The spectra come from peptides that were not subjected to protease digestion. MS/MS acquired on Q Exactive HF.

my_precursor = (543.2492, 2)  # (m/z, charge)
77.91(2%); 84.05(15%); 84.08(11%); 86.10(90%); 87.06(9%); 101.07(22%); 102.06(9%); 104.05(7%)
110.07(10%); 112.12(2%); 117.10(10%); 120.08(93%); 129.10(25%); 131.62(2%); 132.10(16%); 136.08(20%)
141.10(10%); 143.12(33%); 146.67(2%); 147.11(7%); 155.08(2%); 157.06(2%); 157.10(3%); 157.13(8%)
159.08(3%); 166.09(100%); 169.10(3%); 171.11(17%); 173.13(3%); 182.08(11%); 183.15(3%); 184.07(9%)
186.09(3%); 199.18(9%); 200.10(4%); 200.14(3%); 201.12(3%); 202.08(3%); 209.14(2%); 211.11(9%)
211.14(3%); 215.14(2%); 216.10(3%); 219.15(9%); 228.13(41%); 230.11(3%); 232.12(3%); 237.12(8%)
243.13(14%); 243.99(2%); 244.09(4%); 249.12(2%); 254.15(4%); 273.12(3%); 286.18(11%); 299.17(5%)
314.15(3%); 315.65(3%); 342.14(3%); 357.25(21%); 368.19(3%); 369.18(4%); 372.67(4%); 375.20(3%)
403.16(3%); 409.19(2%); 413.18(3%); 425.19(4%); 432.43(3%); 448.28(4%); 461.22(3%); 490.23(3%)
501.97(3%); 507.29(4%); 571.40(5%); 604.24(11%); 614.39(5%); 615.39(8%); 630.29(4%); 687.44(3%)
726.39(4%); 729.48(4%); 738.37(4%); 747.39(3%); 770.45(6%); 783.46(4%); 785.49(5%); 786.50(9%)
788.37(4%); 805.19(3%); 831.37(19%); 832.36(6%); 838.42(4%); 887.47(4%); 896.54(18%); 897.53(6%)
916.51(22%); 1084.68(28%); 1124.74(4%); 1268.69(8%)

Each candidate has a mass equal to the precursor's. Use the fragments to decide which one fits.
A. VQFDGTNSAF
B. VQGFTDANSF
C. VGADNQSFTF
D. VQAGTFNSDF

Candidate A.

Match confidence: almost certain
Peak annotations:
- immonium Q-NH3, 84.05
- immonium N, 87.06
- immonium Q, 101.07
- immonium F, 120.08
- y1, 166.09
- a2, 200.14
- b2-NH3, 211.11
- b2, 228.13
- y2, 237.12
- int. GTN, 273.12
- b3, 375.20
- b4, 490.23
- b6-H2O, 630.29
- b8-H2O, 831.37